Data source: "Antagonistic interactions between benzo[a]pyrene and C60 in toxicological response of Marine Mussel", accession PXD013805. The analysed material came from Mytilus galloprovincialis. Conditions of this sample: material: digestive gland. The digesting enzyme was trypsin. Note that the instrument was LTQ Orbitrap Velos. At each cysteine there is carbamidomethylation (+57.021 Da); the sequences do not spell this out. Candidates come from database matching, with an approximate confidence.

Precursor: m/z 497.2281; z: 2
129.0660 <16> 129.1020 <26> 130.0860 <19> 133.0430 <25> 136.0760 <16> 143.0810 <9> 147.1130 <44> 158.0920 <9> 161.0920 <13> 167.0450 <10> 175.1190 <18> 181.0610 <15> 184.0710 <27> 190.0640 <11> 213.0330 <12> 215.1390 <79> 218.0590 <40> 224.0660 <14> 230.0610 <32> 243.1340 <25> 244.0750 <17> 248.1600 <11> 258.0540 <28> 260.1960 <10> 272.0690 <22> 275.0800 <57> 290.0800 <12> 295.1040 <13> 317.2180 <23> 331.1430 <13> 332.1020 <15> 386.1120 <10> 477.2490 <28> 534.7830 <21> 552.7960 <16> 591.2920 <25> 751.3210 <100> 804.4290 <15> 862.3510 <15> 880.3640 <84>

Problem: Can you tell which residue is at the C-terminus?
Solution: That is lysine (K).

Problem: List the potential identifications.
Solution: IECNCGLK
Certainty: high
Alternatives: none

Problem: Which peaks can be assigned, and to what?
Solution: 147.1130 y1, 260.1960 y2, 317.2180 y3, 477.2490 y4, 591.2920 y5, 751.3210 y6, 880.3640 y7, 243.1340 b2, 129.1020 y1-H2O, 130.0860 y1-NH3, 862.3510 y7-H2O, 215.1390 a2, 190.0640 int CG-CO, 218.0590 int CG, 272.0690 int EC-H2O, 275.0800 int CN, 290.0800 int EC, 331.1430 int CGL, 332.1020 int NCG, 133.0430 immonium C(cam)

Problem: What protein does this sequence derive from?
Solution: Uncharacterized protein (MGAL_10B085609, A0A8B6GNZ1), residues 417 to 424.